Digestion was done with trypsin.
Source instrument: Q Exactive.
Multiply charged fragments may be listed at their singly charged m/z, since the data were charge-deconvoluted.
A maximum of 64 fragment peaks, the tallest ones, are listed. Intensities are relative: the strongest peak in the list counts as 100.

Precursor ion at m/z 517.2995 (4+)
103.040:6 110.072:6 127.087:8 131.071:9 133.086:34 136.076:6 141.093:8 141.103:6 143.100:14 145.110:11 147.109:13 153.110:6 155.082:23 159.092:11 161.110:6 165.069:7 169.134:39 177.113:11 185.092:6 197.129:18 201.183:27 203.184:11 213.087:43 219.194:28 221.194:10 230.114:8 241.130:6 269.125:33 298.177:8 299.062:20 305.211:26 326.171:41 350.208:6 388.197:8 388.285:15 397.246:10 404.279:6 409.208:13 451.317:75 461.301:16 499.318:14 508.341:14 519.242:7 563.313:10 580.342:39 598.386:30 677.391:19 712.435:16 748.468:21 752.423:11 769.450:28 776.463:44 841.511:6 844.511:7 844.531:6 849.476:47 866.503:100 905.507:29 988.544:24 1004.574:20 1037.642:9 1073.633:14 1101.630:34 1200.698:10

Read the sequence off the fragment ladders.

The precursor ion at m/z 517.2995 carries charge 4+, so its neutral mass is 2065.169 Da.

The y-ion series, read from the C-terminus, with a start of 19.018 (water plus a proton):
y1 451.317: +432.299 = K(+304.21)
y2 598.386: +147.069 = F
y3 712.435: +114.049 = N
y4 769.450: +57.015 = G
y5 866.503: +97.053 = P
Whole peptide (MH+) minus the last y ion: 1199.67 = an unresolved gap

The b series goes from the N-terminus, and its starting value is a proton (1.007):
b2 580.342: +579.335 = a gap that fits K(+304.21) + M(+15.99) (order open)
b3 677.391: +97.049 = P
b4 776.463: +99.072 = V
b6 988.544: +212.081 = a gap that fits D + P (order open)
b7 1101.630: +113.086 = L/I
b8 1200.698: +99.068 = V

Together the steps give <gap 579.335>PV<gap 212.081>LVPGNFK(+304.21), with each open stretch written as its mass. Read L as L or I.

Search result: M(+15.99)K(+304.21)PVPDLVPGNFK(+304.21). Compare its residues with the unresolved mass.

- M(+15.99)K(+304.21): calculated 579.336, observed 579.335
- PD: calculated 212.080, observed 212.081
Total: 2065.186 Da calculated, 2065.169 Da from the precursor.

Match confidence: 0.99
Annotation: 451.317 (y1), 598.386 (y2), 712.435 (y3), 769.450 (y4), 866.503 (y5), 580.342 (b2), 677.391 (b3), 776.463 (b4), 988.544 (b6), 1101.630 (b7), 1200.698 (b8), 752.423 (y4-NH3), 849.476 (y5-NH3), 563.313 (b2-NH3), 748.468 (a4), 1073.633 (a7), 269.125 (internal PGN), 326.171 (internal PDL), 409.208 (internal PVPD), 305.211 (whole tag)